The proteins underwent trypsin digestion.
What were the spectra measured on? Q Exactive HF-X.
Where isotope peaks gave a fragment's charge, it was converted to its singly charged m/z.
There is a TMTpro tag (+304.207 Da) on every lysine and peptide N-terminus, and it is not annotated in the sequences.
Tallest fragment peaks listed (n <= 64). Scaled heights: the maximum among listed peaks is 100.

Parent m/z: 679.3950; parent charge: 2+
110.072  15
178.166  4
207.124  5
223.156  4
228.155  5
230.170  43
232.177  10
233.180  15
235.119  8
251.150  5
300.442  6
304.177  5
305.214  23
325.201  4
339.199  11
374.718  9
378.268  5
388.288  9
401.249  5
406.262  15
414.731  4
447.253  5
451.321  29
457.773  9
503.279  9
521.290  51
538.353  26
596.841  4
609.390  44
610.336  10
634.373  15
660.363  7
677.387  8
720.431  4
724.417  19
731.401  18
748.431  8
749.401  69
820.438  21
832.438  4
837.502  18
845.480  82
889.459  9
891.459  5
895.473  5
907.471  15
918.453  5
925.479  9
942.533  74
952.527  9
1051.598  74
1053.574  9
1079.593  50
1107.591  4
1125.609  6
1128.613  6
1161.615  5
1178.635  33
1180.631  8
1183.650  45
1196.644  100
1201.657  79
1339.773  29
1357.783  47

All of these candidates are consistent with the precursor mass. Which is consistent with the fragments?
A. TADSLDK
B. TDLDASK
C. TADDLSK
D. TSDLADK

Option B.

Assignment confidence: 0.99
Annotation: intact tag = 305.214 | a1 = 378.268 | b1 = 406.262 | y1 = 451.321 | b2-H2O = 503.279 | b2 = 521.290 | y2 = 538.353 | y3 = 609.390 | b3 = 634.373 | y4 = 724.417 | b4 = 749.401 | b5 = 820.438 | y5 = 837.502 | b6-H2O = 889.459 | b6 = 907.471 | y6 = 952.527 | precursor = 1357.783